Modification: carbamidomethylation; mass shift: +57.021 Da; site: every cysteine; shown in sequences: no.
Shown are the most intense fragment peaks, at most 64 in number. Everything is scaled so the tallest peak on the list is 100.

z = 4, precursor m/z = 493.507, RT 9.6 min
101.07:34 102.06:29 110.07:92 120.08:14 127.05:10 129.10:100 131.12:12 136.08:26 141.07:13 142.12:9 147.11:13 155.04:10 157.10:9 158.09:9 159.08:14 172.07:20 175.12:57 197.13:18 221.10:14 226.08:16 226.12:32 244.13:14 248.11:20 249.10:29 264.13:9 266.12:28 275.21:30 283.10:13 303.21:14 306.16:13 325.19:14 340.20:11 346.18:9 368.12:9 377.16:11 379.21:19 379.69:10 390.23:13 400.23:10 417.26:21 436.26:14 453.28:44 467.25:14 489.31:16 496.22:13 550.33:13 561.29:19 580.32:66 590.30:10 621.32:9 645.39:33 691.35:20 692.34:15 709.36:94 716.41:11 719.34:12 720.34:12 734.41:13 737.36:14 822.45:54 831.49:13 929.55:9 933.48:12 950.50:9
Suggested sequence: LQHQTELGNQLEYNKR
Estimated confidence: confident, 99%
Alternative assignments: nothing close
Elemental formula: C84H135N27O28 | Theoretical neutral mass: 1969.9970 Da | Matched intensity: 52% | Bonds covered: 9 of 15 | Protein match: Serine/threonine-protein kinase TAO2 (TAOK2, Q9UL54) | Location: 708-723 | Organism: Homo sapiens
Matched peaks:
- 709.36: y5
- 110.07: imm(H)
- 580.32: y4
- 175.12: y1
- 822.45: y6
- 101.07: imm(Q)
- 102.06: imm(E)
- 266.12: internal QH
- 136.08: imm(Y)
- 417.26: y3
- 172.07: internal GN
- 691.35: y5-H2O
- 379.21: b3
- 561.29: y9 2+
- 692.34: y5-NH3
- 467.25: y7-NH3 2+
- 737.36: b6
- 303.21: y2
- 496.22: internal HQTE
- 719.34: b6-H2O
- 720.34: b6-NH3
- 933.48: y7-NH3
- 400.23: y3-NH3
- 590.30: b5-H2O
- 346.18: y5-H2O 2+
- 158.09: y1-NH3

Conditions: Sample: Homo sapiens. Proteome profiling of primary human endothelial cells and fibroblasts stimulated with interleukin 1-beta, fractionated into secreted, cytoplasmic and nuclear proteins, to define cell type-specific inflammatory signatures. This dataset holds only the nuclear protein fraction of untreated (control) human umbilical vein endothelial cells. Sample details: strain: primary human umbilical vein endothelial cells (HUVEC); material: cells; extract: nuclear protein fraction; treatment: untreated control; method: Q Exactive, data-dependent label-free. Proteins were proteolysed with trypsin. For these spectra the fragmentation method was HCD.